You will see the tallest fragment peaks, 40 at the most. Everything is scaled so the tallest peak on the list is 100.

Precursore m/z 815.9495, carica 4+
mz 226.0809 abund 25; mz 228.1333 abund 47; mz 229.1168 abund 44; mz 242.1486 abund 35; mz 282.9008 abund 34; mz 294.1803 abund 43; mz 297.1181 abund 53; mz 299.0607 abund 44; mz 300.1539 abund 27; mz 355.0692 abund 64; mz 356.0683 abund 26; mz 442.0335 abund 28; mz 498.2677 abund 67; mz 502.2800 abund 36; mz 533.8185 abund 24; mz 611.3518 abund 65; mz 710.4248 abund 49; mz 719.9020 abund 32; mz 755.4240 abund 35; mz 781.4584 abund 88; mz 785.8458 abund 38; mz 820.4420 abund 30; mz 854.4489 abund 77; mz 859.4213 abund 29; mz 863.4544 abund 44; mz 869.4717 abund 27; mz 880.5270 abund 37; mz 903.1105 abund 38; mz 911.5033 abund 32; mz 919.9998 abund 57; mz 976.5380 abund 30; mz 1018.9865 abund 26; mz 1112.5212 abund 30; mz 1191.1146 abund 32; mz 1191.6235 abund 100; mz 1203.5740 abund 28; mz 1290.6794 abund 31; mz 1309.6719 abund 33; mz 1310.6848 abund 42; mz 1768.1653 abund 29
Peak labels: 294.1803 (y2) | 498.2677 (y4) | 880.5270 (y8) | 1309.6719 (y12) | 611.3518 (b6) | 710.4248 (b7) | 781.4584 (b8) | 533.8185 (b11^2) | 719.9020 (b15^2) | 755.4240 (b16^2) | 863.4544 (b18^2) | 919.9998 (b19^2) | 976.5380 (b20^2) | 1191.1146 (b24^2) | 854.4489 (b18-H2O^2) | 228.1333 (AGV internal) | 229.1168 (EV internal) | 242.1486 (AVA internal) | 300.1539 (IAD internal) | 1310.6848 (y12+i)
Peptide: KRTGPAVATLAGVSEAESLIADNEVAVIGFFK
ID confidence: fairly confident
Molecular formula: C146H238N38O46; Theoretical neutral mass: 3259.7452 Da; Share of listed intensity explained: 55%; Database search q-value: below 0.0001; Protein match: Protein disulfide-isomerase (P4HB, A0A671TNP4); Species: Sparus aurata; Neutral mass: 3259.769 Da

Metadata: This sample is of Sparus aurata origin. Conditions of this sample: material: skin mucus; treatment: hypoxia. Cleaved with trypsin. What were the spectra measured on? Q Exactive.